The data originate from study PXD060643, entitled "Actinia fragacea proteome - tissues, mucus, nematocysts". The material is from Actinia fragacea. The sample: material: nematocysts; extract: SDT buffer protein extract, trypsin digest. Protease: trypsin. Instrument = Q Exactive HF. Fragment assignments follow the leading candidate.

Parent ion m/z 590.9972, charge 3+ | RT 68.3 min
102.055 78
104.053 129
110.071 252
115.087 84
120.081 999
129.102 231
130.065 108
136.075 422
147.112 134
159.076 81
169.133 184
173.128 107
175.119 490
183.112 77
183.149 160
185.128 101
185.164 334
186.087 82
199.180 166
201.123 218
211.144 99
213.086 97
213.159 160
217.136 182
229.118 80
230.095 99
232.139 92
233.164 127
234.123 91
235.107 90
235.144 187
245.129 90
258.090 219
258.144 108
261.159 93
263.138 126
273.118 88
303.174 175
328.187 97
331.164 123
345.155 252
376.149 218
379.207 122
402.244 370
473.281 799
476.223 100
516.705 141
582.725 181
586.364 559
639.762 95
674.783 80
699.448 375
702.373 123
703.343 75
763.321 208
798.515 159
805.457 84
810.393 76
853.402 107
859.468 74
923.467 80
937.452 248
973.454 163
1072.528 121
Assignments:
102.06 → immonium E
136.08 → immonium Y
175.12 → y1
232.14 → y2
235.14 → a2
245.13 → b2-18
263.14 → b2
303.17 → y3
402.24 → y4
473.28 → y5
586.36 → y6
699.45 → y7
763.32 → b7
798.52 → y8
973.45 → b9
1072.53 → b10
ID: VYEGQGEPLVIIAVAGR
Assignment confidence: near certain, 99%
Molecular formula: C80H131N21O24 | Mass error: +1.2 ppm | Intensity explained: 38% | From protein: Multifunctional protein ADE2-like (LOC116293642, A0A6P8HPG3) | Position in protein: 323-339 | Neutral mass: 1769.970 Da